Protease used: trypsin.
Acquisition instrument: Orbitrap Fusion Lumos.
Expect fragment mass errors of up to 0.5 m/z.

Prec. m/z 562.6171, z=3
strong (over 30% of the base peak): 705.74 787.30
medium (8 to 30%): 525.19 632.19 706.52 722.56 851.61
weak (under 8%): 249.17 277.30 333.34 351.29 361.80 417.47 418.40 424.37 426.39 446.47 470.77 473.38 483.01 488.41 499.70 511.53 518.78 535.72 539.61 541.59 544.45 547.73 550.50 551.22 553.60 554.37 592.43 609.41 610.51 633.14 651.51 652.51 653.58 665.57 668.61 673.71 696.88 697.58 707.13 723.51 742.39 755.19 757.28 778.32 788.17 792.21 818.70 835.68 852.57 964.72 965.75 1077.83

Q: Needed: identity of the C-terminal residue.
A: It is lysine (K).

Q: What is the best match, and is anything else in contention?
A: LYM[Oxidation]NAILEAYHGFK
Confidence: 99%
Close rivals: none found

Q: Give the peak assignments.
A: 651.51 [y5], 851.61 [y7], 539.61 [y9^2+], 632.19 [y11^2+], 705.74 [y12^2+], 787.30 [y13^2+], 525.19 [y13^3+], 609.41 [b5], 592.43 [b5-17], 722.56 [y6 or b6], 610.51 [b5 iso1], 652.51 [y5 iso1], 852.57 [y7 iso1]